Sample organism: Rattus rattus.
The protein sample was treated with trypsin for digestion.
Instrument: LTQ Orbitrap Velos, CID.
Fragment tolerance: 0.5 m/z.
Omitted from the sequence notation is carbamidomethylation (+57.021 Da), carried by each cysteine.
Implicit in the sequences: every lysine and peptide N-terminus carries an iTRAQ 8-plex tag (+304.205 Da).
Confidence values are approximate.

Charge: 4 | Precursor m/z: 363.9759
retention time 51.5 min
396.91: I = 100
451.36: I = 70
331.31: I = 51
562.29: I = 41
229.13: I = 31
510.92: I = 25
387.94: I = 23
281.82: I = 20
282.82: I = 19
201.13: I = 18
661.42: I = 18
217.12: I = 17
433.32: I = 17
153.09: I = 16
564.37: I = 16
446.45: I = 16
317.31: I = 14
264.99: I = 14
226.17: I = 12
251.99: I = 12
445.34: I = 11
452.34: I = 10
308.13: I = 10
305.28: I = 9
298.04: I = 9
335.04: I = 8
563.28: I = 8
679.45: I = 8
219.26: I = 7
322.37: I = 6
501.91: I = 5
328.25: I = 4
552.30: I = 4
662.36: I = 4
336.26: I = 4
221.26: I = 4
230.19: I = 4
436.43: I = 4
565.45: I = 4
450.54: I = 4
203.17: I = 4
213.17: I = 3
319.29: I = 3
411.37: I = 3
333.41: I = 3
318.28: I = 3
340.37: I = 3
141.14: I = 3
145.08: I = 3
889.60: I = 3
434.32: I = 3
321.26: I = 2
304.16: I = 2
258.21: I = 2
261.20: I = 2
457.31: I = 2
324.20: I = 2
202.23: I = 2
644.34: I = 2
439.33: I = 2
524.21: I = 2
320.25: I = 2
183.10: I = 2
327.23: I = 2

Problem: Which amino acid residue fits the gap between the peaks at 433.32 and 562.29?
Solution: The gap equals 128.97 and corresponds to glutamate (E), which has a residue mass of 129.04.

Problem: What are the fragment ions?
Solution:
| m/z | ion |
|---|---|
| 226.17 | y1++ |
| 281.82 | b2++ |
| 331.31 | b3++ |
| 387.94 | b4++ or y4-H2O++ |
| 396.91 | y4++ |
| 433.32 | b1 |
| 445.34 | b5++ |
| 446.45 | y5++ |
| 451.36 | y1 |
| 452.34 | y1 iso1 |
| 510.92 | y6++ |
| 562.29 | b2 |
| 563.28 | b2 iso1 |
| 564.37 | y2 |
| 565.45 | y2 iso1 |
| 644.34 | b3-NH3 |
| 661.42 | b3 |
| 662.36 | b3 iso1 |
| 679.45 | y3 |
| 889.60 | b5 |

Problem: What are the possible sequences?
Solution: QEVIDIK (confidence 0.99)

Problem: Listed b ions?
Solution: b1, b2, b3 and b5.